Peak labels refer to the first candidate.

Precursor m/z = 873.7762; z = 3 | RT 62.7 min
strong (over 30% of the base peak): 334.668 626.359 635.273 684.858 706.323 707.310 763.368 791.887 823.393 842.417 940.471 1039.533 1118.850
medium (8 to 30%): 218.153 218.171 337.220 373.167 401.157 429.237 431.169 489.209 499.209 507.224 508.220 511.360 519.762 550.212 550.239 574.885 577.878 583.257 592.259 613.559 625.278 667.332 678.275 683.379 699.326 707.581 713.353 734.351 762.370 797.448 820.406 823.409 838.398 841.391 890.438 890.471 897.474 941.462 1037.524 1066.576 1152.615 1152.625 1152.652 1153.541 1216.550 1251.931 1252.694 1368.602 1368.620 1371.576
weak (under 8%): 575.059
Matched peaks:
ion	m/z
y2	218.153
b3-H2O	337.220
internal-LVDT	429.237
y4-H2O	489.209
y4	507.224
b6-NH3	625.278
y5	635.273
y6	706.323
b7	713.353
y13²⁺	734.351
b8-H2O	823.393
b8	841.391
y8	890.438
b9	940.471
y9	1037.524
b10	1039.533
b11	1152.625
y12	1368.602
Peptide candidates:
- QLLDDGAQVVLVDTDFAIAQEC[Carbamidomethyl]AK	99%
Mods: carbamidomethylation on C22
Chemical formula: C113H183N29O40S
Monoisotopic mass: 2618.2898 Da
Error: +6.5 ppm
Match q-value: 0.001
Observed mass: 2618.307 Da
Order not shown by the fragments: Q1-A7, D13-D15, A17-I18, E21-C22, A23-K24

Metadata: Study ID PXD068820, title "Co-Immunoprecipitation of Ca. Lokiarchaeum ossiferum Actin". Sample organism: Candidatus Lokiarchaeum ossiferum. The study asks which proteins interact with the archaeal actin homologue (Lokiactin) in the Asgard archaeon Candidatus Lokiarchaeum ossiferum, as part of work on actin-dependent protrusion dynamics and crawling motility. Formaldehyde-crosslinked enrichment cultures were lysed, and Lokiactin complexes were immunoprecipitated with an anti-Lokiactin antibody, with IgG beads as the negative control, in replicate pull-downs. Proteins were digested with trypsin. The peptides were measured on timsTOF HT.